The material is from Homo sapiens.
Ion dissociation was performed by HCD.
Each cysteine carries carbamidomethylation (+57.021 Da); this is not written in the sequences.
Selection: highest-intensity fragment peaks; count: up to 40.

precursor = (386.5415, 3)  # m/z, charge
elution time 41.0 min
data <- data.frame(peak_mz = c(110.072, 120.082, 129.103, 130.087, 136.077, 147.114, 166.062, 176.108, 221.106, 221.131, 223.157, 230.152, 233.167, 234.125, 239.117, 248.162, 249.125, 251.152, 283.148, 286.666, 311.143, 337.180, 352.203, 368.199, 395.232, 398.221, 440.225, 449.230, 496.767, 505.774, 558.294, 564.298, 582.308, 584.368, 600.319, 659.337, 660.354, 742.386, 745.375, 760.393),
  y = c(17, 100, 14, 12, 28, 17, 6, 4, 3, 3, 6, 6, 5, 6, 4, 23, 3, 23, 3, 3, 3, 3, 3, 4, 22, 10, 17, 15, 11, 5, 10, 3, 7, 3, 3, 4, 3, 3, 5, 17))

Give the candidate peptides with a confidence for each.
FLHTTYFTK (secure, 99%)

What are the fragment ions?
110.072	Imm-H
120.082	Imm-F
129.103	y1-H2O
130.087	y1-NH3
136.077	Imm-Y
147.114	y1
221.106	int HT-H2O
221.131	int FT-CO
223.157	int LH-CO
230.152	y2-H2O
233.167	a2
239.117	int HT
248.162	y2
249.125	int FT
251.152	int LH
283.148	int YF-CO
311.143	int YF
352.203	int LHT
395.232	y3
398.221	b3
440.225	y7-H2O++
449.230	y7++
496.767	y8-H2O++
505.774	y8++
558.294	y4
582.308	b5-H2O
600.319	b5
742.386	y6-H2O
745.375	b6-H2O
760.393	y6

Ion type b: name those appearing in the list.
b3 and b5.

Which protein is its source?
Metastasis-associated protein MTA3 (MTA3, Q9BTC8), residues 469 to 477.

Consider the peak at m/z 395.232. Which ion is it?
m/z 395.232 is y3: the last 3 residues (FTK), charge 1+.

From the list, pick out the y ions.
y1, y2, y3, y4, y6, y7 and y8.